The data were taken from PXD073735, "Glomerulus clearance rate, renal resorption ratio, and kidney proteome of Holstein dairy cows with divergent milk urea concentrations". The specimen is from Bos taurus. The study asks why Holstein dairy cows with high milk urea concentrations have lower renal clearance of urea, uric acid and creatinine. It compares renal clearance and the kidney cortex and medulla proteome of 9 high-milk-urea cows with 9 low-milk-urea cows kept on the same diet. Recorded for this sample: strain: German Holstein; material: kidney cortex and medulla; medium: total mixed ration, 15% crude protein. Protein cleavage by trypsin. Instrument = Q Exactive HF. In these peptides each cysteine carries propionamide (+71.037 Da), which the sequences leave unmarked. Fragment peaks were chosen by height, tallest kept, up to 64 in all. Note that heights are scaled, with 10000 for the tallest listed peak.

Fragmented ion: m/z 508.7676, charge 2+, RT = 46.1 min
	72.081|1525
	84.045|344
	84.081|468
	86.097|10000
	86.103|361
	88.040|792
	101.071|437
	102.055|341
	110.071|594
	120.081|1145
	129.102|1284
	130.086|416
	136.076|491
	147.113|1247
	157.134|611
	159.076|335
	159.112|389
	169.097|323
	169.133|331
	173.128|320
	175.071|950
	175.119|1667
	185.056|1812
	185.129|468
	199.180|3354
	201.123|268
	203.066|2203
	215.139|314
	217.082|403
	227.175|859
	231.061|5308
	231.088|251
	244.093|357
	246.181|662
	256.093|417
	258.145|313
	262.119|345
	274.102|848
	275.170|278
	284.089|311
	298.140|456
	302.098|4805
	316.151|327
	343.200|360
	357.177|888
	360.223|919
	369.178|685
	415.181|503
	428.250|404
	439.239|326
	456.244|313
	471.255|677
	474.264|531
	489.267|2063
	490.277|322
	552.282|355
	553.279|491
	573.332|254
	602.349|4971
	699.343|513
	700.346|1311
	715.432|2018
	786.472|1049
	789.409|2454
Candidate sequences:
1) DDALLENVK [near certain, 99%]
Bond coverage: 7 of 8
Source protein: ATP-dependent (S)-NAD(P)H-hydrate dehydratase (NAXD, E1BNQ4)
Taxon: Bos taurus
Measured neutral mass: 1015.521 Da
Stretches of unproven order: none
Fragment matches:
72.081	immonium V
84.045	immonium E-18
84.081	immonium K-17
86.097	immonium L/I
88.040	a1
102.055	immonium E
129.102	y1-18
130.086	y1-17
147.113	y1
157.134	AL-28 internal
185.129	AL internal
199.180	LL-28 internal
203.066	a2
227.175	LL internal
231.061	b2
244.093	EN internal
246.181	y2
274.102	a3
284.089	b3-18
302.098	b3
343.200	y3-17
357.177	LEN internal
360.223	y3
415.181	b4
456.244	LENV internal
471.255	y4-18
489.267	y4
602.349	y5
715.432	y6
786.472	y7